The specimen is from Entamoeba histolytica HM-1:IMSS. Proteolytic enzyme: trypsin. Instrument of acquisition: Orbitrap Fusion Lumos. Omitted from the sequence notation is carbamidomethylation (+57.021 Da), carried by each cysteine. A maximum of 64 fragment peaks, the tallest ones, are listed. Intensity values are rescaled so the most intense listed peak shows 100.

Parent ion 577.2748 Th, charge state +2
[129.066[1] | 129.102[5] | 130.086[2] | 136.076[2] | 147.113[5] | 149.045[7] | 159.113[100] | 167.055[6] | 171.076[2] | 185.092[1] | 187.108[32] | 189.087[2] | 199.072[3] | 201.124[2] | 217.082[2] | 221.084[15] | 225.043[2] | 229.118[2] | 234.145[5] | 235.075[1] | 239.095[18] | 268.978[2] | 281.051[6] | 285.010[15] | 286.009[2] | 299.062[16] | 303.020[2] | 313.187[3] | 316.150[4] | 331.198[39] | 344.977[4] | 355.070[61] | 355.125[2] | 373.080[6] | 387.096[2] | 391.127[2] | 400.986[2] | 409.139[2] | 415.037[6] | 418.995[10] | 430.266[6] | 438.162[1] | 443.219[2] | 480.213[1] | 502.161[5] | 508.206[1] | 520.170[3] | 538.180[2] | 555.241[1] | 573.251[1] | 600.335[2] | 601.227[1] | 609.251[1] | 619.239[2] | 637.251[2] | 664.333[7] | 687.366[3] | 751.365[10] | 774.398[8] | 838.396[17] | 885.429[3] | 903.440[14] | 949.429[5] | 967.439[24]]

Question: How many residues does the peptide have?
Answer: The peptide has 11 residues.

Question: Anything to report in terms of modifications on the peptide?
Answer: Yes, it has oxidation on M7.

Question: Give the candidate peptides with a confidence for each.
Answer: SVESSSM[+15.9949]VPSK
Posterior probability: 0.99

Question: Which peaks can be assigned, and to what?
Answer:
ion	m/z
y1-18	129.102
y1-17	130.086
y1	147.113
a2	159.113
internal-PS	185.092
b2	187.108
internal-ES-28	189.087
internal-ES-18	199.072
internal-VE-28	201.124
internal-ES	217.082
internal-VE	229.118
y2	234.145
internal-SM[+15.9949]	235.075
y3-18	313.187
b3	316.150
y3	331.198
internal-SSSM[+15.9949]	409.139
y4	430.266
y6-64	600.335
y6	664.333
y7-64	687.366
y7	751.365
y8-64	774.398
y8	838.396
y9-64	903.440
y9-18	949.429
y9	967.439

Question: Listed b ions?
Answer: b2 and b3.

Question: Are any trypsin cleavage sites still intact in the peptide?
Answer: Count: 0.